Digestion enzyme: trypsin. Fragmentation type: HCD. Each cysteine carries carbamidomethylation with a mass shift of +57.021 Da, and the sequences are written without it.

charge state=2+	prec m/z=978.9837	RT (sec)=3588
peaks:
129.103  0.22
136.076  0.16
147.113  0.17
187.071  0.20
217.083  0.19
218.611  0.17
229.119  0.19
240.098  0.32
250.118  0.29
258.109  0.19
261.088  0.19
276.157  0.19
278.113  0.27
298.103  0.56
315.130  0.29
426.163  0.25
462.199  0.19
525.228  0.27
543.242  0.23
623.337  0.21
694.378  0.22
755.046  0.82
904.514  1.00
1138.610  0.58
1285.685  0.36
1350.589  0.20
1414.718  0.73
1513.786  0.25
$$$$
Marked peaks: 147.113 y1 +K | 276.157 y2 +E | 623.337 y5 +FTV | 694.378 y6 +A | 904.514 y8 +PL | 1138.610 y10 +SF | 1285.685 y11 +F | 1414.718 y12 +E | 1513.786 y13 +V | 187.071 b2 +EG | 543.242 b5 +EQV | 129.103 y1-H2O | 298.103 b3-H2O | 426.163 b4-H2O | 525.228 b5-H2O | 229.119 int. VE | 240.098 int. EQ-H2O | 258.109 int. EQ | 315.130 int. GEQ
Interpretation: EGEQVEFSFPLAFTVEK
How sure: very strong
Modified residues: none
Formula: C91H133N19O29
Bond coverage: 10 of 16
From protein: T-cell surface glycoprotein CD4 (CD4, P01730)
Protein's organism: Homo sapiens
Order not shown by the fragments: E1-G2, E3-Q4, S8-F9, P10-L11, F13-V15